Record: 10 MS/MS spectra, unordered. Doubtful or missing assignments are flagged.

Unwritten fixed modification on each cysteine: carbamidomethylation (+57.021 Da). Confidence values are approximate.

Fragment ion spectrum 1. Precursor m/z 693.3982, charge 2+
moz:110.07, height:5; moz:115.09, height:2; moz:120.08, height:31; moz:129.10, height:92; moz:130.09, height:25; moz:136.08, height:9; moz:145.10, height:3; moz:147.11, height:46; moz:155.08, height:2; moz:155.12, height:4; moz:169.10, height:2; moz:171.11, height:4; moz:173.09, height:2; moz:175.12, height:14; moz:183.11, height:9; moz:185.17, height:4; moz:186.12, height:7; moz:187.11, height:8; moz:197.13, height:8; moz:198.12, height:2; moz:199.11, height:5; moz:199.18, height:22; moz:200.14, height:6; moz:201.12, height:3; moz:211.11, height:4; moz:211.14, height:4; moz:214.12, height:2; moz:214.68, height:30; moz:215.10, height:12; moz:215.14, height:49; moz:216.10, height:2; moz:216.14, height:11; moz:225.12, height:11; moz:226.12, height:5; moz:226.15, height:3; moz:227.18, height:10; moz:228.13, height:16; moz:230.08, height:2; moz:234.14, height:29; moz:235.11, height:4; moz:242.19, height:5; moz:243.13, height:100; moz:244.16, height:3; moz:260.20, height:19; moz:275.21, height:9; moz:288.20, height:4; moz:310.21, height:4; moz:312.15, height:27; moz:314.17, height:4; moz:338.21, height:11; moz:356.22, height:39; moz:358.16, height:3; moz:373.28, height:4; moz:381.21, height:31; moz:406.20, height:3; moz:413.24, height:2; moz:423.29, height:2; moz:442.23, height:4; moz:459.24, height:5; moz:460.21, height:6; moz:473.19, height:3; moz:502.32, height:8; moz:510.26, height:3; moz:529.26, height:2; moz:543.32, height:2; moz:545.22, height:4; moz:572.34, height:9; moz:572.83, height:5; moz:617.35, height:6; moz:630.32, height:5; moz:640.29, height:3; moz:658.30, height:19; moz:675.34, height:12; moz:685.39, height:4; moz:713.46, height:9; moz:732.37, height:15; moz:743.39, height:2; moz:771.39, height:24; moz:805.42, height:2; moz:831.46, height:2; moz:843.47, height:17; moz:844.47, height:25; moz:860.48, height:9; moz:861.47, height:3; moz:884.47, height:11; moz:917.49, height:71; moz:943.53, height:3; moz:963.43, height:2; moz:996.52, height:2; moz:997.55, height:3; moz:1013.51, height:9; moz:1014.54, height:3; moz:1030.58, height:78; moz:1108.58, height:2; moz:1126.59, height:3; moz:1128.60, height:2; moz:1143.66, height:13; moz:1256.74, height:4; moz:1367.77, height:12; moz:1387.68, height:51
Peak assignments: {"147.11": "y1 +K", "260.20": "y2 +L", "373.28": "y3 +I", "502.32": "y4 +E", "617.35": "y5 +D", "732.37": "y6 +D", "917.49": "y8 +GK", "459.24": "y8²⁺", "1030.58": "y9 +I", "1143.66": "y10 +I", "572.34": "y10²⁺", "1256.74": "y11 +L", "243.13": "b2 +EL", "356.22": "b3 +I", "884.47": "b8", "1013.51": "b9 +E", "1126.59": "b10 +I", "129.10": "y1-H2O", "130.09": "y1-NH3", "242.19": "y2-H2O", "225.12": "b2-H2O", "338.21": "b3-H2O", "1108.58": "b10-H2O", "215.14": "a2", "171.11": "int(IG)", "186.12": "int(GK)", "199.18": "int(LI-CO)", "227.18": "int(LI)", "358.16": "int(DEI)", "473.19": "int(DDEI)"}
Suggested sequence: ELIIGKDDEILK (high, 99%)

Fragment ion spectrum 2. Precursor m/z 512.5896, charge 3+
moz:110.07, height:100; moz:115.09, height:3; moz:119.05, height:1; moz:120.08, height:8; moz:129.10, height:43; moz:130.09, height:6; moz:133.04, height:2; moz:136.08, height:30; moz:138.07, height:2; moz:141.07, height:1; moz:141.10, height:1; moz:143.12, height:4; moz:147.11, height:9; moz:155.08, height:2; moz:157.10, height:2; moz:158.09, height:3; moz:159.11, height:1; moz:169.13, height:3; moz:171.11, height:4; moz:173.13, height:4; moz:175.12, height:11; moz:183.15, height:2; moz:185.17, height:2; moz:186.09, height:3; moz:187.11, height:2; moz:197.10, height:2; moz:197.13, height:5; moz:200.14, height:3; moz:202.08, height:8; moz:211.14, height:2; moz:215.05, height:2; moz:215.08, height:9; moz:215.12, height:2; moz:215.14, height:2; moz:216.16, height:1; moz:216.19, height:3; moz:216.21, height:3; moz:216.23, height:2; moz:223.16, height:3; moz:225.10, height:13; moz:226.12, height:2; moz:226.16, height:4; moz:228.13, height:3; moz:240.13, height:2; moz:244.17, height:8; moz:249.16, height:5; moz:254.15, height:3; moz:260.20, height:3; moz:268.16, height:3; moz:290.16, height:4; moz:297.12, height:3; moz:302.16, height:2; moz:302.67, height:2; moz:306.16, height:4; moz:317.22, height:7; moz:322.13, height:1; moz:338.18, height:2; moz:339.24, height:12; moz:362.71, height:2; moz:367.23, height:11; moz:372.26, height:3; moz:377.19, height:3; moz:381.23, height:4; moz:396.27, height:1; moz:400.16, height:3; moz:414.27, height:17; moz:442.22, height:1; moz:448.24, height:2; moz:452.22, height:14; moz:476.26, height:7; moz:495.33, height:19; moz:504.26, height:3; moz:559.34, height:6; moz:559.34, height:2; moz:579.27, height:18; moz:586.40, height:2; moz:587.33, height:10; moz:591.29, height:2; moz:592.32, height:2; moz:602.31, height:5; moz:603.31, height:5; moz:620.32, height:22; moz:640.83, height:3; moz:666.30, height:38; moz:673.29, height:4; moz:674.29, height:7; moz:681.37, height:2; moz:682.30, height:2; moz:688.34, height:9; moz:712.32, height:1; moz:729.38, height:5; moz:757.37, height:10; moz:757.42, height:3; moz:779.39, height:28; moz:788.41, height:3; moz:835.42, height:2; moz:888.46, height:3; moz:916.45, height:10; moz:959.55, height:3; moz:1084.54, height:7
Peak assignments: {"175.12": "y1 +R", "579.27": "y4 +PCF", "666.30": "y5 +S", "779.39": "y6 +I", "916.45": "y7 +H", "1084.54": "y9 +PA", "225.10": "b2 +HS", "452.22": "b4 +NI", "620.32": "b6 +PA", "757.37": "b7 +H", "158.09": "y1-NH3", "602.31": "b6-H2O", "197.10": "a2", "592.32": "a6", "729.38": "a7", "183.15": "int(IP-CO)", "200.14": "int(NI-CO)", "202.08": "int(SN)", "211.14": "int(IP)", "228.13": "int(NI)", "306.16": "int(PAH)", "338.18": "int(HIS)", "110.07": "Imm-H", "120.08": "Imm-F", "133.04": "Imm-C(cam)"}
Suggested sequence: HSNIPAHISPCFR (high, 99%)

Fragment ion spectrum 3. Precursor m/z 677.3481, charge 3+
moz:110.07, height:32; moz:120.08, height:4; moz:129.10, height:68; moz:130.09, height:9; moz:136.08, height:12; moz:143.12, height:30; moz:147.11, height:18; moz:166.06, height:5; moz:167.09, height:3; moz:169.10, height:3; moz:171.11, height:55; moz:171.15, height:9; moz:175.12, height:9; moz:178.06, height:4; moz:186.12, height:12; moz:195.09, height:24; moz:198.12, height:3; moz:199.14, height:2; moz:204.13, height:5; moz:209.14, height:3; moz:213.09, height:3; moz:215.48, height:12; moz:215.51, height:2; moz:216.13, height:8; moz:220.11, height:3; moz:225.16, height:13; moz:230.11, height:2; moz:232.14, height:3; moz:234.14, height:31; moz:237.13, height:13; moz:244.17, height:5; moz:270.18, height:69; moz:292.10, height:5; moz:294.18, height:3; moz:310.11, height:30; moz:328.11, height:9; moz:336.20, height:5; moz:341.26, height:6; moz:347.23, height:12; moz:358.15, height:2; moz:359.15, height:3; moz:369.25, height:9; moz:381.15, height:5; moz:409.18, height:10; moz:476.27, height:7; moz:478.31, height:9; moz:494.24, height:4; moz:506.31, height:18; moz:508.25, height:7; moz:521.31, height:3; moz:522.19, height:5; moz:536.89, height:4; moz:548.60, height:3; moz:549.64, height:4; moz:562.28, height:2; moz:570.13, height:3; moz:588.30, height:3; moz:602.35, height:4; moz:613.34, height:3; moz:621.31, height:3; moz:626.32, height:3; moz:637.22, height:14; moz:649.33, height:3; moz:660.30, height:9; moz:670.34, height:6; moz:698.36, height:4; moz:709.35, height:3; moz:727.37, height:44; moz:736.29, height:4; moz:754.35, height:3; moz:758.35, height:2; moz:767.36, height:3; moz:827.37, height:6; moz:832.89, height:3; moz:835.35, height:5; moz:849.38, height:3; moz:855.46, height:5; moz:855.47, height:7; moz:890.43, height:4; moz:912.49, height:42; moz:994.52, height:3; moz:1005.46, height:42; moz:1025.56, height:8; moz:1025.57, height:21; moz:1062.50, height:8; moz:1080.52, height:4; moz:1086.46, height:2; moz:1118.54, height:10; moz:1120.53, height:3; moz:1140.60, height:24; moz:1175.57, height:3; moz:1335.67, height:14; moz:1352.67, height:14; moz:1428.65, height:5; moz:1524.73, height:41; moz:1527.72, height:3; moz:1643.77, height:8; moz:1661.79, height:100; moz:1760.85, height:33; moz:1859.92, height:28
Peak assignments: {"147.11": "y1 +K", "234.14": "y2 +S", "347.23": "y3 +L", "476.27": "y4 +E", "727.37": "y7 +GGH", "855.47": "y8 +K", "912.49": "y9 +G", "1025.57": "y10 +L", "1140.60": "y11 +D", "1352.67": "y13 +PD", "1524.73": "y15 +GD", "1661.79": "y16 +H", "1760.85": "y17 +V", "1859.92": "y18 +V", "171.11": "b2 +AV", "270.18": "b3 +V", "369.25": "b4 +V", "506.31": "b5 +H", "890.43": "b9", "1005.46": "b10 +D", "1118.54": "b11 +L", "1175.57": "b12 +G", "709.35": "b15²⁺ +KGG", "129.10": "y1-H2O", "130.09": "y1-NH3", "216.13": "y2-H2O", "1643.77": "y16-H2O", "143.12": "a2", "341.26": "a4", "478.31": "a5", "167.09": "int(HG-CO)", "171.15": "int(VV-CO)", "186.12": "int(GK)", "195.09": "int(HG)", "199.14": "int(VV)", "209.14": "int(VH-CO)", "213.09": "int(DP)", "237.13": "int(VH)", "310.11": "int(HGD)", "328.11": "int(DPD)", "336.20": "int(VVH)", "381.15": "int(GGHE)", "409.18": "int(VHGD)", "110.07": "Imm-H"}
Suggested sequence: AVVVHGDPDDLGKGGHELSK (high, 99%)

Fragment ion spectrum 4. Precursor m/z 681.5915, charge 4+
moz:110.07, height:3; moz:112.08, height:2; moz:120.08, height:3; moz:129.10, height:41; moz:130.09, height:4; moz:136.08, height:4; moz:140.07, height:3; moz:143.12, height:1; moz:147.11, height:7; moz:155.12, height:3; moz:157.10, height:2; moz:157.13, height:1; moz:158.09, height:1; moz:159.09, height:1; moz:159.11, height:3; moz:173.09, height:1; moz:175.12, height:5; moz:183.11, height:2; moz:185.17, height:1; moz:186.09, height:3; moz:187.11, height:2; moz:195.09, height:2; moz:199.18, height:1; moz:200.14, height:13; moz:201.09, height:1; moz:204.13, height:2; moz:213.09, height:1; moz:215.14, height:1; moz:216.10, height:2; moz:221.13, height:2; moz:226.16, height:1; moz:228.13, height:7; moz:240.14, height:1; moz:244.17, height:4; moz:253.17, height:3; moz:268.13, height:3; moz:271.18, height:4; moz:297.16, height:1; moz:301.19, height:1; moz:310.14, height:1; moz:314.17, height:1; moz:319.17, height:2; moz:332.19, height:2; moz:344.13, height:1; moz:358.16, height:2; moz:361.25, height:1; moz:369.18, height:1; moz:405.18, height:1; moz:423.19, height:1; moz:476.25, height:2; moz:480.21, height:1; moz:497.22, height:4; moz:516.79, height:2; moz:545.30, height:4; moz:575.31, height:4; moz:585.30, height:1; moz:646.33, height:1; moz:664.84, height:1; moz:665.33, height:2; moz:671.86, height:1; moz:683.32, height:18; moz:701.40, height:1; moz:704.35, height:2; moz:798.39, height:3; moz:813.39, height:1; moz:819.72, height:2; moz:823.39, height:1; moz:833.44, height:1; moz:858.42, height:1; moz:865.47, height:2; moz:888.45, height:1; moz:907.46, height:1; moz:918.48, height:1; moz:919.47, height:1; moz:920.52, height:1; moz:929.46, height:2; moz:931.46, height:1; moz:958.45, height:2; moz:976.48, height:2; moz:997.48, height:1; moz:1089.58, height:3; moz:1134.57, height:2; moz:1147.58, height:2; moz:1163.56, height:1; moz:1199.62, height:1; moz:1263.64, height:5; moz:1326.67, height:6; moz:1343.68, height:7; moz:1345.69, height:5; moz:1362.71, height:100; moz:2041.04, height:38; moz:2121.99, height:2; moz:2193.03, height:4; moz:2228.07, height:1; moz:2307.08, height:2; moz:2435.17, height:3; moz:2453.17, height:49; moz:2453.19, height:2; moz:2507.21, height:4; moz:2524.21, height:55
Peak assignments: {"147.11": "y1 +K", "332.19": "y3 +GQ", "798.39": "y14²⁺", "2453.17": "y21", "2524.21": "y22 +A", "200.14": "b2 +AK", "271.18": "b3 +A", "646.33": "b11²⁺", "129.10": "y1-H2O", "130.09": "y1-NH3", "2435.17": "y21-H2O", "183.11": "b2-NH3", "253.17": "b3-H2O", "240.14": "b5-H2O²⁺", "297.16": "b6-H2O²⁺", "120.08": "Imm-F", "136.08": "Imm-Y"}
Suggested sequence: AKAPENFRVDYAISREETNAEGQK (fairly high, 90%)

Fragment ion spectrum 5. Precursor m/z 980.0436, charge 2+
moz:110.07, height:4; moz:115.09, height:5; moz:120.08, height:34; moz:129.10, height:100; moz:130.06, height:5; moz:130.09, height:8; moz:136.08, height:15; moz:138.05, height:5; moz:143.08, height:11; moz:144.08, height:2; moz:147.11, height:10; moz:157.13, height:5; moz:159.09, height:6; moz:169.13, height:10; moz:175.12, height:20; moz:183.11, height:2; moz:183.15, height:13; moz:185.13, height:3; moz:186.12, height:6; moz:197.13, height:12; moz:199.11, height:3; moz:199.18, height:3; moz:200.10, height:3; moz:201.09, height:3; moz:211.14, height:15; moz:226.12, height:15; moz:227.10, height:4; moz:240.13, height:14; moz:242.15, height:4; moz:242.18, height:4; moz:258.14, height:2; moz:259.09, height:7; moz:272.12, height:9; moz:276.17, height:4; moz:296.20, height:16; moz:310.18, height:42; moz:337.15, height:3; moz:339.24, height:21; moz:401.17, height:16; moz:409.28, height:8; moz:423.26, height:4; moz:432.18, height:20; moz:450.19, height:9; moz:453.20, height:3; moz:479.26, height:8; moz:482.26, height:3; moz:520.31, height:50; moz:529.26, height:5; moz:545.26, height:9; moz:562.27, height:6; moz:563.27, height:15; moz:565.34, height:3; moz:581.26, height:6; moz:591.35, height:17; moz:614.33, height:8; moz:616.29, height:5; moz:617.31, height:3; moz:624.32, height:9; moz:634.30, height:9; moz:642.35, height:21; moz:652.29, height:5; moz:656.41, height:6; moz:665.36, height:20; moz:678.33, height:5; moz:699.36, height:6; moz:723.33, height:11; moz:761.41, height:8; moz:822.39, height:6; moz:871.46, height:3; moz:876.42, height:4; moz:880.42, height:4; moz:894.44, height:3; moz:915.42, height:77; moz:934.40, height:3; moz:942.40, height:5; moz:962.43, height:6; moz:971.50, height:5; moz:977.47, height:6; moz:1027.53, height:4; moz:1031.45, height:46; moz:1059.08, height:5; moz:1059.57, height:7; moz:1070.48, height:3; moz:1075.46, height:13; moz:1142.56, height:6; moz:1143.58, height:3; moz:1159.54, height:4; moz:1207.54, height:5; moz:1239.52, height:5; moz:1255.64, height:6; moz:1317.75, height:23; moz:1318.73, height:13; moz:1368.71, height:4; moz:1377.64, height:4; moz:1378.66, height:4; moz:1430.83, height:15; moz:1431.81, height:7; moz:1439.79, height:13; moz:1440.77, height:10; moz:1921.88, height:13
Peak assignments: {"310.18": "y2 +KY", "423.26": "y3 +I", "520.31": "y4 +P", "591.35": "y5 +A", "1317.75": "y12", "1430.83": "y13 +L", "143.08": "b2 +AA", "272.12": "b3 +E", "401.17": "b4 +E", "529.26": "b5 +K", "642.35": "b6 +L", "699.36": "b7 +G", "1027.53": "b10 +SQL", "1142.56": "b11 +D", "1255.64": "b12 +I", "1368.71": "b13 +L", "1439.79": "b14 +A", "624.32": "b6-H2O", "563.27": "b11-NH3²⁺", "115.09": "a2", "240.13": "int(LGS-H2O)", "258.14": "int(LGS)", "339.24": "int(PIK)", "136.08": "Imm-Y"}
Suggested sequence: AAEEKLGSQLDILAPIKY (high, 99%)

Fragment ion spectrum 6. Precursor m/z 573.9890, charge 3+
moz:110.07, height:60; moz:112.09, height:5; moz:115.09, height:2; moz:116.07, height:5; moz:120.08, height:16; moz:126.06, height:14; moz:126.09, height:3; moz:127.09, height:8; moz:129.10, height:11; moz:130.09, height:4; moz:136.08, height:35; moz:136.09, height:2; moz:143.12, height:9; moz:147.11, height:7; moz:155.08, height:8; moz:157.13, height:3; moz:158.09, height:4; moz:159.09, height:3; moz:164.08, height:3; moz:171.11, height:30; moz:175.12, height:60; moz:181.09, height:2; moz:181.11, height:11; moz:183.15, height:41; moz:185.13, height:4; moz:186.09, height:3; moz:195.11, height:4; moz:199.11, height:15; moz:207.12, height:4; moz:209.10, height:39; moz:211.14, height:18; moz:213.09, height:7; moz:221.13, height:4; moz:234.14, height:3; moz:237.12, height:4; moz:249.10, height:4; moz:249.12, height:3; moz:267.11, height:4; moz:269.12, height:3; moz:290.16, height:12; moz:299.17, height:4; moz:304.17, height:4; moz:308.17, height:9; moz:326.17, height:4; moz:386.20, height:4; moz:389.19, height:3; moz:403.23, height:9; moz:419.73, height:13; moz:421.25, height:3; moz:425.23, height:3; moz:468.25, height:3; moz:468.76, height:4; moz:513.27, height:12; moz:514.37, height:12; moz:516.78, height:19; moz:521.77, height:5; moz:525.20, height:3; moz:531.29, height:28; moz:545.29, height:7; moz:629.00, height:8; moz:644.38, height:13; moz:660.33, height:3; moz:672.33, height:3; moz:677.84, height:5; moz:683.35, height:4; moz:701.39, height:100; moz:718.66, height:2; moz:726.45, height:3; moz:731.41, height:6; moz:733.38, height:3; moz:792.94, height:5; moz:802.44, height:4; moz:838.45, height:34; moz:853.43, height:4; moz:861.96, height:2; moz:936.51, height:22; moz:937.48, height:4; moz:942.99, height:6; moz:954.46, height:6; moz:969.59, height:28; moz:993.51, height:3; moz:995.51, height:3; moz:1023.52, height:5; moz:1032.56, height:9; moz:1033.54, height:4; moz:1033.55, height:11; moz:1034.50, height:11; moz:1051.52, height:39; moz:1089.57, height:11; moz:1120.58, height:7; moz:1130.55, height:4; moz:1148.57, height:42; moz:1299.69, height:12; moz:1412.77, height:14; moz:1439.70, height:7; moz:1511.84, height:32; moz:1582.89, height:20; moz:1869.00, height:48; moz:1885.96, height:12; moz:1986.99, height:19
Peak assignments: {"175.12": "y1 +R", "514.37": "y4 +LIL", "726.45": "y6 +PD", "969.59": "y8 +SR", "1299.69": "y12", "1412.77": "y13 +L", "1511.84": "y14 +V", "1582.89": "y15 +A", "209.10": "b2 +HA", "308.17": "b3 +V", "421.25": "b4 +L", "660.33": "b13²⁺", "158.09": "y1-NH3", "290.16": "b3-H2O", "733.38": "b8-H2O", "181.11": "a2", "326.17": "int(PDL)", "110.07": "Imm-H", "112.09": "Imm-R-NH3"}
Suggested sequence: HAVLGASDSRPDLILR (high, 99%)

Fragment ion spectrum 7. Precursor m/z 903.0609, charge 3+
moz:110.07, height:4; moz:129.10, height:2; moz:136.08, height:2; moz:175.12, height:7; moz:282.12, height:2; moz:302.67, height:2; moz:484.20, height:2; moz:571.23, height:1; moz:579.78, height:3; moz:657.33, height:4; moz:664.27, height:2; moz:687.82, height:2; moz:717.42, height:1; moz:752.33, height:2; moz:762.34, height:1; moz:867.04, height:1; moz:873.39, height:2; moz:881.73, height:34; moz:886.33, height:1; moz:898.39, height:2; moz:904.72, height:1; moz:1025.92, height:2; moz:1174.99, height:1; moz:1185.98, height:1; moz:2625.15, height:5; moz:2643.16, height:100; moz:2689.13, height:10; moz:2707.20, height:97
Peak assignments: {"175.12": "y1 +R", "657.33": "y5", "579.78": "y9²⁺", "687.82": "y11²⁺ +SE", "752.33": "y12²⁺ +E", "1025.92": "b17²⁺", "110.07": "Imm-H", "136.08": "Imm-Y"}
Suggested sequence: (ac)-AHGDRM(ox)TTFEESERESEYGYVR (low, 60%) / none of these (low, 40%)

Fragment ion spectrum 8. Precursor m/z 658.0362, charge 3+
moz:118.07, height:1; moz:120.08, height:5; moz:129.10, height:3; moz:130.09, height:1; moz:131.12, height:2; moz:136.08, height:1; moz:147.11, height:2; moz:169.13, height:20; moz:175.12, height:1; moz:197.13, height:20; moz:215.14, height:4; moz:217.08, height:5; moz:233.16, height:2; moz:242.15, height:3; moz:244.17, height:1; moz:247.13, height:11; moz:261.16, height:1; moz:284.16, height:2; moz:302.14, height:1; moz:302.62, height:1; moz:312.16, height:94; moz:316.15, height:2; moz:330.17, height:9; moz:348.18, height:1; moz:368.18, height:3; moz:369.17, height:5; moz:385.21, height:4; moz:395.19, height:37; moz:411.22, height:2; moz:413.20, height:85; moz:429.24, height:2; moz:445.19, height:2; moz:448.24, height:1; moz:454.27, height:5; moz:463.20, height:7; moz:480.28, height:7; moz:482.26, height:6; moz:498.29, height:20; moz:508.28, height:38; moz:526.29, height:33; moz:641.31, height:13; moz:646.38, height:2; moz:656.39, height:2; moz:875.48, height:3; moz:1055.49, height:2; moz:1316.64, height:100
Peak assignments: {"147.11": "y1 +K", "448.24": "y4 +TEA", "646.38": "y6 +VV", "875.48": "y8 +TQ", "242.15": "b2 +LQ", "129.10": "y1-H2O", "130.09": "y1-NH3", "330.17": "y3-NH3", "429.24": "y8-H2O²⁺"}
Suggested sequence: LQTEALKEAITQVVTEAK (fairly high, 90%)

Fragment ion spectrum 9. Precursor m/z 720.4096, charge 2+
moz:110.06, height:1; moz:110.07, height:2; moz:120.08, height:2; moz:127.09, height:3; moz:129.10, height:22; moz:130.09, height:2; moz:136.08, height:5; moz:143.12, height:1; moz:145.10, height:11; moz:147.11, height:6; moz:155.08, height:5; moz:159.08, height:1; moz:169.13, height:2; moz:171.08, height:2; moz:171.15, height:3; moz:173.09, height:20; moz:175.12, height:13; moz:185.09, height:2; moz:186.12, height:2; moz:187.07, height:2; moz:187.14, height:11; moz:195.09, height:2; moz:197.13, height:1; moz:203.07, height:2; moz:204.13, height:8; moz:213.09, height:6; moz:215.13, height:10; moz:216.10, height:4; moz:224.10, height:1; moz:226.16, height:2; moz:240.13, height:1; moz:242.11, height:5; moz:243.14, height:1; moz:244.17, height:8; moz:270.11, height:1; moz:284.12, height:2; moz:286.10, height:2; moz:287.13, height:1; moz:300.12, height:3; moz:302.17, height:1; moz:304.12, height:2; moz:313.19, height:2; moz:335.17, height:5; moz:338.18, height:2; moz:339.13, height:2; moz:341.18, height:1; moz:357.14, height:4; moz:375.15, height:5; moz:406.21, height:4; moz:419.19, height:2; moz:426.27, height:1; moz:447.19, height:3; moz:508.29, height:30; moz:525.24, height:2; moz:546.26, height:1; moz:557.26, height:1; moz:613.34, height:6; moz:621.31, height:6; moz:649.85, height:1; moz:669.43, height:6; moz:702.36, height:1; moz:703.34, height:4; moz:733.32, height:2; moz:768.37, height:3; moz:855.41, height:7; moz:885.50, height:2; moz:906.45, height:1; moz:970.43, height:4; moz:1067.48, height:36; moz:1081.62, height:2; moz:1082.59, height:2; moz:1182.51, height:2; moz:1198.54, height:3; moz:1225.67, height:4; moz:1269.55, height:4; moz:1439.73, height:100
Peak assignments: {"147.11": "y1 +K", "244.17": "y2 +P", "669.43": "y6", "885.50": "y8 +TD", "1081.62": "y10 +PV", "1225.67": "y12 +SG", "613.34": "y12²⁺", "302.17": "b3 +TLS", "129.10": "y1-H2O", "130.09": "y1-NH3", "226.16": "y2-H2O", "197.13": "b2-H2O", "341.18": "b4-H2O", "187.14": "a2"}
Suggested sequence: TLSGPVTDPSKLPK (fairly high, 90%)

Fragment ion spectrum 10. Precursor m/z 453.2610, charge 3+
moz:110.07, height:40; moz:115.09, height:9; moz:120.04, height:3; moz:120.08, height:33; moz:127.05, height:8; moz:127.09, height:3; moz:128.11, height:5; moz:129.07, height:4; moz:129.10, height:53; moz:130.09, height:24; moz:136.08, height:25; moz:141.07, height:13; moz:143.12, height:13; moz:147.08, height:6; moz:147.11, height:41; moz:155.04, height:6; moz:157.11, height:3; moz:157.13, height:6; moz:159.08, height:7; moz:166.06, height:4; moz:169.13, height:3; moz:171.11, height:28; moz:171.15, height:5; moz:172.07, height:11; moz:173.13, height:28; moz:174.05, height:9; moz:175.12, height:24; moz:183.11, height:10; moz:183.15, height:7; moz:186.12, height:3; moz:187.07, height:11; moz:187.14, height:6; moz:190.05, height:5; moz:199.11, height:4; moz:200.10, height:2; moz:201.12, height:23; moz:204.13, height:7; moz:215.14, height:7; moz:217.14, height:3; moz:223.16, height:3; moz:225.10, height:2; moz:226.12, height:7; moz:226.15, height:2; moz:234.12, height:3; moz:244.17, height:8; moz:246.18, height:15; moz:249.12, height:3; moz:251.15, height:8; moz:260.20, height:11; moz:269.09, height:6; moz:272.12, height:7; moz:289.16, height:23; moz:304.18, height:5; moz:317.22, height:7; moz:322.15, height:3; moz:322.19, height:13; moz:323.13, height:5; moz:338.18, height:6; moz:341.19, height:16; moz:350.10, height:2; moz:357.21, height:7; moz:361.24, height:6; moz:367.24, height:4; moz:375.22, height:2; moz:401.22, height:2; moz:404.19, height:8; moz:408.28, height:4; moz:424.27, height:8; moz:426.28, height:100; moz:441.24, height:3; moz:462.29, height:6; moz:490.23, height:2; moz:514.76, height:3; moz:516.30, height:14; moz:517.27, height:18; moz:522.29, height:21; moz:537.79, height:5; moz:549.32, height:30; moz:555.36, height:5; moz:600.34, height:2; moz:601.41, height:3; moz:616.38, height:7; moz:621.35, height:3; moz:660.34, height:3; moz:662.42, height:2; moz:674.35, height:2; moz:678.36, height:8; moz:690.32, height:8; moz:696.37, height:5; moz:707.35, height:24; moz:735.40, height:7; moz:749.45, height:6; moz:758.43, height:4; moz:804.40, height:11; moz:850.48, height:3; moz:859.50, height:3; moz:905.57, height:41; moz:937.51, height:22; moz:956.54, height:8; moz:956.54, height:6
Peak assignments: {"147.11": "y1 +K", "260.20": "y2 +L", "361.24": "y3 +T", "462.29": "y4 +T", "549.32": "y5 +S", "749.45": "y7 +SL", "375.22": "y7²⁺", "850.48": "y8 +T", "537.79": "y10²⁺ +HS", "171.11": "b2 +VA", "696.37": "b7", "129.10": "y1-H2O", "130.09": "y1-NH3", "678.36": "b7-H2O", "143.12": "a2", "322.19": "int(ALH)", "338.18": "int(LHS)", "110.07": "Imm-H"}
Suggested sequence: VALHSTSLSTTLK (high, 99%)

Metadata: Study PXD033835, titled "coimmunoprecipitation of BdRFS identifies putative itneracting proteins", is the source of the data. Taxonomy: Brachypodium distachyon. The study looks for proteins that interact with the Brachypodium distachyon Regulator of Stress and Flowering protein (BdRFS) in healthy leaf tissue. An N-terminally His-SUMO-tagged BdRFS, truncated by its first 45 residues to make it soluble, was used as bait for co-immunoprecipitation, and the eluted proteins were identified by LC-MS/MS. Protease for the digest: trypsin. The mass spectrometer used for acquisition was Q Exactive HF. These are deconvoluted peaks, so an ion of higher charge, the precursor included, can appear at its 1+ m/z.